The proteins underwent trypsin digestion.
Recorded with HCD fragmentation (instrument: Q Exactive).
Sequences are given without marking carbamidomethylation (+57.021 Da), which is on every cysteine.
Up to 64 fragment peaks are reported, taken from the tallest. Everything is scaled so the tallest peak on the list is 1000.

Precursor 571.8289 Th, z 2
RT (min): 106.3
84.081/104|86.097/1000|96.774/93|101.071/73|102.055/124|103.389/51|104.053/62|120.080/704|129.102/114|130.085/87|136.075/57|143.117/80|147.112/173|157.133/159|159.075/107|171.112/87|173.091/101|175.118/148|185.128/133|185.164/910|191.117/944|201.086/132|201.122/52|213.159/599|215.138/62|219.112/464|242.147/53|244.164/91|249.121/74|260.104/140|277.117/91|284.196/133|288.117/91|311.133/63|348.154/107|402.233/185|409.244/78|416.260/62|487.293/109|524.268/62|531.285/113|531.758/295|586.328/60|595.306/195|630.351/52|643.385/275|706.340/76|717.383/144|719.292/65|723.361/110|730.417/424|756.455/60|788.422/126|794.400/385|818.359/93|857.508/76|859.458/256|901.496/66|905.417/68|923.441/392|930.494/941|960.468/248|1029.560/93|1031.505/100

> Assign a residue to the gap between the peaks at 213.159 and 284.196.
Difference 71.037, in line with alanine (A) (residue mass 71.037).

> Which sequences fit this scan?
IVAESGVAAGIR
Assignment confidence: 99%

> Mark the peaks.
* 175.12 = y1
* 416.26 = y4
* 487.29 = y5
* 643.39 = y7
* 730.42 = y8
* 859.46 = y9
* 930.49 = y10
* 1029.56 = y11
* 213.16 = b2
* 284.20 = b3
* 185.16 = a2
* 242.15 = internal VAA
* 288.12 = internal AES
* 86.10 = L/I immonium
* 102.06 = E immonium

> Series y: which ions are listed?
y1, y4, y5, y7, y8, y9, y10 and y11.

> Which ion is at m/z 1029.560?
Assignment for m/z 1029.560: y11, i.e. the last 11 residues (VAESGVAAGIR), charge 1+.

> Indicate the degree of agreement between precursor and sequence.
Computed m/z 571.8300, giving -2.0 ppm error.